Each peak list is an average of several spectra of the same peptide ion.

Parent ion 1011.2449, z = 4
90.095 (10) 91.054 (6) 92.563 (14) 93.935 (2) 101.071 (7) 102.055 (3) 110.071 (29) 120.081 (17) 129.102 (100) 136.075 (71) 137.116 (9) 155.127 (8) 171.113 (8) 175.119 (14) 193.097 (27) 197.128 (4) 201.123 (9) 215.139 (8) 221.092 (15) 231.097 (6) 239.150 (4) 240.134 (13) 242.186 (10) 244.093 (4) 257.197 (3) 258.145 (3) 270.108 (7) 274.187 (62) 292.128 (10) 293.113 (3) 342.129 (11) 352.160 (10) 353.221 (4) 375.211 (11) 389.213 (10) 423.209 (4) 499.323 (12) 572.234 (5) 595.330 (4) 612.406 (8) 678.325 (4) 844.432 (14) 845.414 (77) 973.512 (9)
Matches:
* LKKEIPDEVHVDPYLCTYYYEINN[+0.9840]QKPPFN[+0.9840]DVR	low
* LKKEIPDEVHVDPYLCTYYYEIN[+0.9840]NQKPPFN[+0.9840]DVR	low
Positional isomers that this scan does not fully resolve.
Protein's organism: Escherichia coli
Interpreted peaks for the first candidate: y1 175.119, y2 274.187, y3 389.213, y7 845.414, y7 2+ 423.209, y8 973.512, b2 242.186, b4 499.323, b5 612.406, b10 2+ 595.330, internal-KE-H2O 240.134, internal-N[+0.9840]Q 244.093, internal-KK 257.197, internal-KE 258.145, internal-YE 293.113, internal-PDE 342.129, internal-HVD 352.160, internal-PPFN[+0.9840]D 572.234, imm. Q 101.071, imm. E 102.055, imm. H 110.071, imm. F 120.081, imm. Y 136.075

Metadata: The sample was obtained from Escherichia coli. Fragmented using HCD.